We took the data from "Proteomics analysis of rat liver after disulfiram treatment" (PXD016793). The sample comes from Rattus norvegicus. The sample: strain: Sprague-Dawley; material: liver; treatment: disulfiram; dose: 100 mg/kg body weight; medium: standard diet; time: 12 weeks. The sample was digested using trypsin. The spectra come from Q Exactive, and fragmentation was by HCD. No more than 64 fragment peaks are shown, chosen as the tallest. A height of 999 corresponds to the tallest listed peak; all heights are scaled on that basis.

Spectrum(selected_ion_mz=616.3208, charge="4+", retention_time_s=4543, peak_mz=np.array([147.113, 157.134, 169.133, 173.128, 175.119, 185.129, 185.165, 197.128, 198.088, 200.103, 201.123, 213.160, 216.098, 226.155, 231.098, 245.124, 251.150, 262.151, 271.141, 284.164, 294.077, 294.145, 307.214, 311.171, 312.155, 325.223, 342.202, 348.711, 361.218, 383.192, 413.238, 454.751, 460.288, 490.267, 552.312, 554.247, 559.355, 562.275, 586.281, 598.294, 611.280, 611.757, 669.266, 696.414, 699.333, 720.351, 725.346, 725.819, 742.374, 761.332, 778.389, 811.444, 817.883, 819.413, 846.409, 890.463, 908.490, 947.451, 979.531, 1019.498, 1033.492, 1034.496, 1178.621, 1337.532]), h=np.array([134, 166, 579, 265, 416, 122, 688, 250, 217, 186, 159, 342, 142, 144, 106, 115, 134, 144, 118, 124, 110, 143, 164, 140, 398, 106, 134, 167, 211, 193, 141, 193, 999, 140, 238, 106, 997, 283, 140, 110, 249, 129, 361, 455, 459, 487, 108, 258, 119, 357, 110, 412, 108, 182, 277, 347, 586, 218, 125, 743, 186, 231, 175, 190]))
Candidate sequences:
- KPVTEFATC[Carbamidomethyl]HLAQAPN[Deamidated]HVVVSR, 0.99
Mass error: +0.2 ppm; Neutral mass: 2461.254 Da; Residues the ladder does not order: K1-P2, T4-C9, A12-Q13
Peak assignments:
460.288	y4
559.355	y5
908.490	y8
696.414	y6
175.119	y1
811.444	y7
1034.496	b9
361.218	y3
454.751	y8²⁺
1178.621	y11
348.711	y6²⁺
307.214	b3-H2O
262.151	y2
226.155	b2
490.267	y9²⁺
586.281	b10²⁺
979.531	y9
742.374	b13²⁺
271.141	internal AQA
245.124	y2-NH3
325.223	b3